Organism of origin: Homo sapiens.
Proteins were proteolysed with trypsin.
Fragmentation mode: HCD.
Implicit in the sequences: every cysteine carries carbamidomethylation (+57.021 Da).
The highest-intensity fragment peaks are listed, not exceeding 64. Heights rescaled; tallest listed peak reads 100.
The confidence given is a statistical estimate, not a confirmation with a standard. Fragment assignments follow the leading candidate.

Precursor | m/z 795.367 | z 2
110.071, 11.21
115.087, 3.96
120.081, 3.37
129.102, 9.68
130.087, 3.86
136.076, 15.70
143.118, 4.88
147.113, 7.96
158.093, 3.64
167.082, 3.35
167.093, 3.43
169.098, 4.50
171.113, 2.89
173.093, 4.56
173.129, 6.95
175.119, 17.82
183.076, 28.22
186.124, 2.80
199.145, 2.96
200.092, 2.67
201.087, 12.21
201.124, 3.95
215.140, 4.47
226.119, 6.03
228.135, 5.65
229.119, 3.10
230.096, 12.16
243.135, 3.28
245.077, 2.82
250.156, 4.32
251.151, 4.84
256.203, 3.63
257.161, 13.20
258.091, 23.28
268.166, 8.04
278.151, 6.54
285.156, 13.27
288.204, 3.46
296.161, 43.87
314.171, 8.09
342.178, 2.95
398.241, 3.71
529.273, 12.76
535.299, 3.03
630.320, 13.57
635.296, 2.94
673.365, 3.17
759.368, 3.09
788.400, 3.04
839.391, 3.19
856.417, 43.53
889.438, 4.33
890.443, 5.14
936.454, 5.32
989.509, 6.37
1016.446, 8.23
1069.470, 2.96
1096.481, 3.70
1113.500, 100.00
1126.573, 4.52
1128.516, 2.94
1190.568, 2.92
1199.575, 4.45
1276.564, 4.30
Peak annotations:
175.12 → y1+ +R
529.27 → y4+ +PQE
630.32 → y5+ +T
759.37 → y6+ +E
856.42 → y7+ +P
1016.45 → y8+ +C
1113.50 → y9+ +P
1276.56 → y10+ +Y
201.09 → b2+ +[Acetyl]-AS
314.17 → b3+ +L
158.09 → y1-NH3+
839.39 → y7-NH3+
1096.48 → y9-NH3+
183.08 → b2-H2O+
296.16 → b3-H2O+
173.09 → a2+
173.13 → internal SL-CO
201.12 → internal SL
226.12 → internal PQ
230.10 → internal PC-CO
258.09 → internal PC
136.08 → imm Y
Proposed peptide: [Acetyl]-ASLYPCPETPQER (99%)
Modifications: acetylation on the N-terminus
Chemical formula: C68H104N18O24S
Calculated monoisotopic mass: 1588.7192 Da
Intensity explained: 65%
Backbone bonds with an ion: 9 of 12
Protein's organism: Homo sapiens
Observed mass: 1588.719 Da